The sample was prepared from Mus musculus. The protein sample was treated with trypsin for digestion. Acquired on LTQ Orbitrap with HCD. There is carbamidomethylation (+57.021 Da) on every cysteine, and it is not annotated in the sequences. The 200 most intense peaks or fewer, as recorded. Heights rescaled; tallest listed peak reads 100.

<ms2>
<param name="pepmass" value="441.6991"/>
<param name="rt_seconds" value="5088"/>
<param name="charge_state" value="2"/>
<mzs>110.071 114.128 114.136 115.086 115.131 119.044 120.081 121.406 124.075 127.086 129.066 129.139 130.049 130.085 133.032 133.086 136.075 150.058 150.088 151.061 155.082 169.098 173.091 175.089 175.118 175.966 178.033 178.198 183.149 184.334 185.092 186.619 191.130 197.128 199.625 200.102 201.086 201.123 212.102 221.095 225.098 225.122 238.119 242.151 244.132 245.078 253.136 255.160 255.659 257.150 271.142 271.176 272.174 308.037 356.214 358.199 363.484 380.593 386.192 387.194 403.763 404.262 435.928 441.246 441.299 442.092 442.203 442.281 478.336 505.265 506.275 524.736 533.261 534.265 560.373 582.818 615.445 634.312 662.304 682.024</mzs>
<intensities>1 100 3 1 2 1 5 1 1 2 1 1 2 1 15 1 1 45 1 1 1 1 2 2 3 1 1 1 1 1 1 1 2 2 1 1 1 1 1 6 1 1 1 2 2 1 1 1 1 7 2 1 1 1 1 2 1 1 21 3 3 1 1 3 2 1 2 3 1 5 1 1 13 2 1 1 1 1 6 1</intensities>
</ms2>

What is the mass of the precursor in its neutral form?
Subtract 1.00728 from the m/z and multiply the result by 2: 881.384 Da.

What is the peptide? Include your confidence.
{"(+28.03)-IDEFEAM": "very likely, 90%"}

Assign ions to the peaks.
150.058 [y1]; 221.095 [y2]; 257.150 [b2]; 386.192 [b3]; 533.261 [b4]; 662.304 [b5]; 114.128 [a1]; 358.199 [a3]; 505.265 [a4]; 634.312 [a5]; 173.091 [int(EA-CO)]; 201.086 [int(EA)]; 245.078 [int(DE)]; 120.081 [Imm-F]; 115.131 [a1 M+1]; 151.061 [y1 M+1]; 387.194 [b3 M+1]; 534.265 [b4 M+1]

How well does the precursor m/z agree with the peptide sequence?
The deviation from the calculated m/z of 441.6993 is -0.5 ppm.